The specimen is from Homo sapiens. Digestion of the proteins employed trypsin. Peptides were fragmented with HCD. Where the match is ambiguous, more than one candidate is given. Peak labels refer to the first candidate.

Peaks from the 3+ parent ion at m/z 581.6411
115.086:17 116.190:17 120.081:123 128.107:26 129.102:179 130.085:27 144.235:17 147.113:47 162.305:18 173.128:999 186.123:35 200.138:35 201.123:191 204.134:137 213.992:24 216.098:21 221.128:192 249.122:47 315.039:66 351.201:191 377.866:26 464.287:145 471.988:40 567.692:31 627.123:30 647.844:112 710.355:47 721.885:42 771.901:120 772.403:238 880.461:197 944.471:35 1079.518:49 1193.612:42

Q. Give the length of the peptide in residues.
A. Residue count: 17.

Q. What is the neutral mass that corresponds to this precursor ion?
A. 1741.901 Da, where the mass equals 3 times (m/z − 1.00728).

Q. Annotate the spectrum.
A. 147.113 = y1+ +K, 204.134 = y2+ +G, 351.201 = y3+ +F, 464.287 = y4+ +I, 710.355 = y6+ +MD, 880.461 = y8+ +GL, 647.844 = y13++, 771.901 = y15++ +TF, 201.123 = b2+ +SL, 129.102 = y1-H2O+, 130.085 = y1-NH3+, 186.123 = y2-H2O+, 173.128 = a2+, 200.138 = internal AK, 216.098 = internal TGG, 221.128 = internal TF-CO, 249.122 = internal TF, 120.081 = imm(F)

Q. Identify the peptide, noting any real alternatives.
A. SLTFTGGAKGLMDIFGK (firm, 99%)

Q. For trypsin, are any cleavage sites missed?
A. Missed cleavages: 1; C-terminal to K9.

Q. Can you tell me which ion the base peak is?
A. At m/z 173.128: a2+, corresponding to the first 2 residues (SL), charge 1+, minus CO.

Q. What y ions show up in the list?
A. y1, y2, y3, y4, y6, y8, y13 and y15.